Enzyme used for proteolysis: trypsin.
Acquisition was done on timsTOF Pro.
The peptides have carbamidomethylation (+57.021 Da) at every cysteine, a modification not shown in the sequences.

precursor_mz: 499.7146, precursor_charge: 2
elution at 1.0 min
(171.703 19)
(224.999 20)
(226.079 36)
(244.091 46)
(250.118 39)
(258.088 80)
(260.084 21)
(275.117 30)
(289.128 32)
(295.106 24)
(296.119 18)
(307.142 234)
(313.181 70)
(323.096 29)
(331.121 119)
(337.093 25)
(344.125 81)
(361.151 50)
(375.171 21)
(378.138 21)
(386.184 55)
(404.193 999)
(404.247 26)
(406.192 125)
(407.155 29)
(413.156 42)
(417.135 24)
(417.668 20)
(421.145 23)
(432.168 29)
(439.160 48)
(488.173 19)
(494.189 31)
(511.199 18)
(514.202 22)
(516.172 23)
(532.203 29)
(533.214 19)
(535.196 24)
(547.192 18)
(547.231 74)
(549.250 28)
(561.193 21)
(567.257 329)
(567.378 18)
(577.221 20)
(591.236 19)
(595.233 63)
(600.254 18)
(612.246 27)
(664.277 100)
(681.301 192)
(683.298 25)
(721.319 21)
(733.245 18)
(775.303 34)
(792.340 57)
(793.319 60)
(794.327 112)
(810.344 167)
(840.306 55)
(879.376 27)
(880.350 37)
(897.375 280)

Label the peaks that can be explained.
307.142 y2 +CK, 404.193 y3 +P, 567.257 y4 +Y, 681.301 y5 +N, 810.344 y6 +E, 897.375 y7 +S, 432.168 b4, 595.233 b5 +Y, 386.184 y3-H2O, 549.250 y4-H2O, 664.277 y5-NH3, 792.340 y6-H2O, 793.319 y6-NH3, 880.350 y7-NH3, 577.221 b5-H2O, 226.079 internal-EN-H2O, 244.091 internal-EN, 258.088 internal-PC, 331.121 internal-SEN, 407.155 internal-ENY, 494.189 internal-SENY, 535.196 internal-NYPC

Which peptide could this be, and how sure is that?
TSENYPCK, 99%

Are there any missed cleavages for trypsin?
There are none.

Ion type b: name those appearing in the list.
b4 and b5.

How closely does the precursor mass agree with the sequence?
Theoretical m/z = 499.7160, thus error = -2.9 ppm.

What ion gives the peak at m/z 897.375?
You are looking at y7 at m/z 897.375, which corresponds to the last 7 residues (SENYPCK), charge 1+.